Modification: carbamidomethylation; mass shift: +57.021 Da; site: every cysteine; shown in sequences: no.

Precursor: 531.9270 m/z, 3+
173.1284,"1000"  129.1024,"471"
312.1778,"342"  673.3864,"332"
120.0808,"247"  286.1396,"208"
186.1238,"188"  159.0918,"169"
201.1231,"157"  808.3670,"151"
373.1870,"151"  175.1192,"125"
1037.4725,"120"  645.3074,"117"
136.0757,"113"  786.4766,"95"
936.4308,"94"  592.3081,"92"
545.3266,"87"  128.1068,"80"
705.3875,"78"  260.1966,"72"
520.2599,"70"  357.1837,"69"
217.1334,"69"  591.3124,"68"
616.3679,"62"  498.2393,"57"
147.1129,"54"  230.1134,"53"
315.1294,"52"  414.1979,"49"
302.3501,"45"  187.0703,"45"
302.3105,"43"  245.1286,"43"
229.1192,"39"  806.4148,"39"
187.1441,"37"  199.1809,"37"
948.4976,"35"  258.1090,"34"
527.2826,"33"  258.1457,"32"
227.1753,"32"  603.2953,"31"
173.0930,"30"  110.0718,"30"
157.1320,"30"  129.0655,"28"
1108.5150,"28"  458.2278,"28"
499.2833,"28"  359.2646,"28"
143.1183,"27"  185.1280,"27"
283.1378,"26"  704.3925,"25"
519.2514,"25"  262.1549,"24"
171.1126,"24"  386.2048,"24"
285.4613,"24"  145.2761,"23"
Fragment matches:
ion	m/z
y1+	175.1192
y2+	312.1778
y4+	498.2393
y5+	645.3074
y6+	808.3670
y7+	936.4308
y8+	1037.4725
y8++	519.2514
y9+	1108.5150
b2+	201.1231
b3+	258.1457
a2+	173.1284
internal-IG-CO	143.1183
internal-LA-CO	157.1320
internal-IG	171.1126
internal-AT	173.0930
internal-LA	185.1280
internal-AD	187.0703
internal-DL	229.1192
internal-TQ	230.1134
internal-IGD	286.1396
imm(H)	110.0718
imm(F)	120.0808
imm(Y)	136.0757
First choice: SIGDLATQYFADHR (high, 99%)
Modifications: none
Precursor error: +0.5 ppm
Share of listed intensity explained: 51%
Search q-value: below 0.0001
Measured neutral mass: 1592.759 Da

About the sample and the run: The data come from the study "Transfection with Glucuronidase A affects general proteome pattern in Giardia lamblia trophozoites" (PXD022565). Organism(s): Giardia duodenalis assemblage B. The digestion used trypsin. Fragmentation was carried out by HCD, with Q Exactive HF as the instrument.